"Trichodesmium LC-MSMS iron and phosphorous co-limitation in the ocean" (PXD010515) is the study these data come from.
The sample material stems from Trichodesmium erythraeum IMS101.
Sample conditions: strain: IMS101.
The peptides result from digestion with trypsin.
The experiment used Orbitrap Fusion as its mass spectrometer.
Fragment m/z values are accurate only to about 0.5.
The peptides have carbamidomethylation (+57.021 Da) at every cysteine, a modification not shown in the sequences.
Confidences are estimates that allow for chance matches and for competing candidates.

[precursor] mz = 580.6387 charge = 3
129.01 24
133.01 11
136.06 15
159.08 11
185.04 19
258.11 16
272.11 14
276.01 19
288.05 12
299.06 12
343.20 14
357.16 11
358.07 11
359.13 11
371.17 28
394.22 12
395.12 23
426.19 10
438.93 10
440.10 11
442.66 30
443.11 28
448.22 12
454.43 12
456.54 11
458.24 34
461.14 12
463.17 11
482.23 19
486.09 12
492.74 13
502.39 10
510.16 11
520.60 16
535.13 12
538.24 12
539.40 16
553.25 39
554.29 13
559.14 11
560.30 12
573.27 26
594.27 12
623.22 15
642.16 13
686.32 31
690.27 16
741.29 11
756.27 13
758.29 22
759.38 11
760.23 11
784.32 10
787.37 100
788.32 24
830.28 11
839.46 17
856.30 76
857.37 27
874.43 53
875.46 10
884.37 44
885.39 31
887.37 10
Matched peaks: 129.01 (y1-H2O), 258.11 (b2), 276.01 (y2), 343.20 (a3), 371.17 (b3), 394.22 (y7++), 442.66 (y8++), 690.27 (y6), 741.29 (b6), 787.37 (y7), 788.32 (y7 isotope), 856.30 (b7), 857.37 (b7 isotope), 884.37 (y8), 885.39 (y8 isotope)
Ranked matches:
* TRLPLCDPPAEITEK: very strong
Bonds covered: 7 of 14
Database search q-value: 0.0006
Neutral mass: 1738.894 Da
Order not fixed by the main ion series: T1-R2, P4-C6, A10-T13, E14-K15